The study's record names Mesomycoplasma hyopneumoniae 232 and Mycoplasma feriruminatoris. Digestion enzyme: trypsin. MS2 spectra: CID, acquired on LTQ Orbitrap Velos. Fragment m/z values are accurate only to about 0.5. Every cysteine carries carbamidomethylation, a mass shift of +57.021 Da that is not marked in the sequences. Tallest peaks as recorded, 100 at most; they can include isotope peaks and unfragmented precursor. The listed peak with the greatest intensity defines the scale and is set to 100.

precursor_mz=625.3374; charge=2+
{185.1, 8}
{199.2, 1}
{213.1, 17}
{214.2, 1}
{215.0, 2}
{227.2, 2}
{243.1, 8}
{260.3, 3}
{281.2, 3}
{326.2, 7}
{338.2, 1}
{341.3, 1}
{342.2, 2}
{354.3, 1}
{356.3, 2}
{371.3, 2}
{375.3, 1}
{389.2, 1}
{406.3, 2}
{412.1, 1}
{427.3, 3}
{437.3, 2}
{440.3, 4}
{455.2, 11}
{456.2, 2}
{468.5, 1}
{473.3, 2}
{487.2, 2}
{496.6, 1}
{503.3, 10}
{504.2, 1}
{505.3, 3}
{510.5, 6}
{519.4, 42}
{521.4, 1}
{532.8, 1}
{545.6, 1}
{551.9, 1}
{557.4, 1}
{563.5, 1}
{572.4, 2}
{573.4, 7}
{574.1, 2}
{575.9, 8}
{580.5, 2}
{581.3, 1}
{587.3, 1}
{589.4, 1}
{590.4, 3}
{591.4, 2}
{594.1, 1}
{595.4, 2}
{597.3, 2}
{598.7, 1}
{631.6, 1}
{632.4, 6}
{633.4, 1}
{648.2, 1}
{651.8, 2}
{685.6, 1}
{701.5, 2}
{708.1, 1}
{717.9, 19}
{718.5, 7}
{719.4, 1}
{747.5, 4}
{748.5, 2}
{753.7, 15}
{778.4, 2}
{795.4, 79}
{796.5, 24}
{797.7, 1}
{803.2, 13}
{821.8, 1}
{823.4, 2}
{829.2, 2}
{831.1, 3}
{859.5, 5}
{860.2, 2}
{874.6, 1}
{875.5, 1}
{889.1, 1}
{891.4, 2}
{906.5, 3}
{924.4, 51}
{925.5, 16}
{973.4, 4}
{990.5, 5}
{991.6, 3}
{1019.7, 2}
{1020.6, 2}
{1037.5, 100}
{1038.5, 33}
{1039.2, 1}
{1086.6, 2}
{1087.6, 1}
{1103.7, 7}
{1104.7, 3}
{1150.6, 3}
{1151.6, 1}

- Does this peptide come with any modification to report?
  None to report.

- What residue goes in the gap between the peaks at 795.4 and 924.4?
  The distance between the peaks is 129.0, which fits the residue mass of glutamate (E), 129.0.

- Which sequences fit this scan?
  VLLEYENEIK - 0.99

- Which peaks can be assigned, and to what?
  - 185.1: a2
- 213.1: b2
- 243.1: y2-NH3
- 260.3: y2
- 326.2: b3
- 427.3: a4
- 437.3: b4-H2O
- 455.2: b4
- 456.2: b4 M+1
- 503.3: y4
- 504.2: y4 M+1
- 519.4: y8++
- 575.9: y9++
- 590.4: a5
- 632.4: y5
- 633.4: y5 M+1
- 747.5: b6
- 748.5: b6 M+1
- 778.4: y6-NH3
- 795.4: y6
- 796.5: y6 M+1
- 906.5: y7-H2O
- 924.4: y7
- 925.5: y7 M+1
- 973.4: b8-NH3
- 990.5: b8
- 991.6: b8 M+1
- 1037.5: y8
- 1038.5: y8 M+1
- 1103.7: b9
- 1104.7: b9 M+1
- 1150.6: y9
- 1151.6: y9 M+1

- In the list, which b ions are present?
  b2, b3, b4, b6, b8 and b9.

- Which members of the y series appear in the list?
  y2, y4, y5, y6, y7, y8 and y9.

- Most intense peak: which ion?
  Peak m/z 1037.5 -> y8: the last 8 residues (LEYENEIK), charge 1+.